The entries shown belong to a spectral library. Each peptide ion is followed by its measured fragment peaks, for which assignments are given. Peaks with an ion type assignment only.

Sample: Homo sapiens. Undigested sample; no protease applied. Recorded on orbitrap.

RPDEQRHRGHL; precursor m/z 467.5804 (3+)
> 110.0696 4 immonium H
> 369.1880 5 b3
> 461.5759 2 prec-H2O^3
> 498.2304 4 b4
> 619.3422 1 y5
> 626.8040 1 b10-NH3^2
> 782.3972 2 b6
> 903.5006 15 y7
> 1032.5435 9 y8
> 1227.5862 2 y10-NH3
> 1244.6268 11 y10
> 1400.7244 100 prec
Certainty: 0.99

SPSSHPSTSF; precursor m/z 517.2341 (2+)
> 110.0714 19 immonium H
> 120.0809 81 immonium F
> 157.0971 55 a2
> 161.0922 5 ST-CO internal
> 166.0860 100 y1
> 171.0767 4 ST-H2O internal
> 185.0920 31 b2
> 189.0870 10 ST internal
> 235.1113 5 y2-H2O
> 253.1179 44 y2
> 272.1240 3 b3
> 297.1382 4 b6^2
> 312.1300 12 SSH internal
> 331.6492 4 b7-H2O^2
> 340.6523 3 b7^2
> 354.1675 3 y3
> 391.1755 6 b8^2
> 409.1823 12 PSSH internal
> 468.2184 19 a5
> 478.2029 28 b5-H2O
> 496.2144 28 b5
> 538.2489 33 y5
> 593.2660 3 b6
> 763.3334 42 b8-H2O
> 781.3485 10 b8
> 831.3616 3 y8-H2O
> 849.3636 28 y8
> 868.3714 9 b9
> 946.4212 21 y9
Certainty: 0.99

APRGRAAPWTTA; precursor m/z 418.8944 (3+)
> 90.0553 16 y1
> 173.0919 5 y2-H2O
> 191.1024 21 y2
> 592.3293 3 y11^2
> 652.3987 5 a7
> 663.3674 17 b7-NH3
> 680.3965 18 b7
> 760.4203 7 b8-NH3
> 777.4457 11 b8
> 935.5304 97 a9
> 946.4955 7 b9-NH3
> 963.5275 40 b9
> 1036.5771 48 a10
> 1046.5601 100 b10-H2O
> 1064.5735 25 b10
> 1137.6218 35 a11
> 1147.6104 18 b11-H2O
> 1165.6194 10 b11
> 1254.6726 29 prec
Certainty: 0.99

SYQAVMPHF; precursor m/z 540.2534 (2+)
> 84.0451 7 immonium Q-NH3
> 101.0710 11 immonium Q
> 104.0527 2 immonium M
> 110.0715 15 immonium H
> 120.0807 27 immonium F
> 136.0755 100 immonium Y
> 166.0859 6 y1
> 223.1076 21 a2
> 251.1036 2 b2
> 303.1447 11 y2
> 379.1599 2 b3
> 400.1987 17 y3
> 531.2378 3 y4
> 701.3407 2 y6
Certainty: 0.99

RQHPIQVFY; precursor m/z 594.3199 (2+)
> 84.0437 3 immonium Q-NH3
> 86.0970 10 immonium L/I
> 101.0710 6 immonium Q
> 120.0808 20 immonium F
> 136.0756 8 immonium Y
> 182.0817 6 y1
> 200.1387 3 QV-CO internal
> 219.1487 4 VF-CO internal
> 228.1351 2 QV internal
> 247.1431 2 VF internal
> 329.1502 7 y2
> 339.2029 6 PIQ internal
> 394.2290 2 a3
> 422.2248 19 b3
> 438.2690 1 PIQV internal
> 604.3667 23 a5
> 632.3662 23 b5
> 760.4191 100 b6
> 831.4938 27 a7
> 859.4861 35 b7
Certainty: 0.99

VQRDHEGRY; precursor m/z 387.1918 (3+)
> 84.0437 8 immonium E-H2O
> 101.0718 3 immonium Q
> 102.0552 7 immonium E
> 110.0715 31 immonium H
> 112.0869 7 immonium R-NH3
> 136.0757 14 immonium Y
> 182.0815 3 y1
> 250.1300 2 b4^2
> 318.6624 8 b5^2
> 331.1565 7 y5^2
> 381.1925 9 prec-H2O^3
> 395.2034 28 y3
> 400.1947 5 QRD internal
> 466.7230 12 y7^2
> 499.2608 13 b4
> 522.2371 4 y8-NH3^2
> 524.2452 28 y4
> 537.2505 3 QRDH internal
> 608.3263 43 a5
> 636.3207 3 b5
> 661.3015 13 y5
> 1042.4806 49 y8-H2O
> 1060.4897 100 y8
> 1159.5574 60 prec
Certainty: 0.99